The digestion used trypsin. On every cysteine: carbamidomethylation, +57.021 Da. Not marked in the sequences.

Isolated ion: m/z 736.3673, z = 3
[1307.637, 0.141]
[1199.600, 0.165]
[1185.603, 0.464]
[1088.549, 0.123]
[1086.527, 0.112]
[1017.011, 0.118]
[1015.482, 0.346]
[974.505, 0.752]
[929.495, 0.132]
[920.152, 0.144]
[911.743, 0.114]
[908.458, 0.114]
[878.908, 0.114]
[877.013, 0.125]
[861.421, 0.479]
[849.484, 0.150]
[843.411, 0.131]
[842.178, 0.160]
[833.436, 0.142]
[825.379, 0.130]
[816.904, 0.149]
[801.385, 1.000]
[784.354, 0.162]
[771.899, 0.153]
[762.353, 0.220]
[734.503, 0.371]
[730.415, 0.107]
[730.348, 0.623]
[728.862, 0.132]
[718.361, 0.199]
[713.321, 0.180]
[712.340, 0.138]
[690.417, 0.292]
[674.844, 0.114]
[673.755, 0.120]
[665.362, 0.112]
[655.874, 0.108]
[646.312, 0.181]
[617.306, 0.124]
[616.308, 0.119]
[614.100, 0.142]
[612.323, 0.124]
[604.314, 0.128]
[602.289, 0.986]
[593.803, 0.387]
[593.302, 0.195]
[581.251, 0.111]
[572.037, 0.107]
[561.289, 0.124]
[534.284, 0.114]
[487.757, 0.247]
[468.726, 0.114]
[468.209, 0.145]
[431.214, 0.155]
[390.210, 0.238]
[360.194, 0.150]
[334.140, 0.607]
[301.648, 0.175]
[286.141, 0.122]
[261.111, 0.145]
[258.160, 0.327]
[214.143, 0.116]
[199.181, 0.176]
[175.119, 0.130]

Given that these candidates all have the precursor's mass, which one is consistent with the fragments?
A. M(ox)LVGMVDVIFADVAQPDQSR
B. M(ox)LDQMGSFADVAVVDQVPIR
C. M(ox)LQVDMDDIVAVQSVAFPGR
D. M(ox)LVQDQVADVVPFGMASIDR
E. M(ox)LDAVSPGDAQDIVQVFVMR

A, which is M(ox)LVGMVDVIFADVAQPDQSR. Tally of matched b and y ions: 13 for A, 1 for B, 1 for C, 3 for D and 3 for E.

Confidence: 95%
Ion assignments:
175.119 y1
286.141 internal-ADV
301.648 y5^2
334.140 internal-FAD
360.194 b3
390.210 y3
602.289 y5
712.340 y6-18
713.321 y6-17
730.348 y6
762.353 b7
784.354 y7-17
801.385 y7
843.411 b8-18
861.421 b8
974.505 b9
1015.482 y9
1086.527 y10
1307.637 b12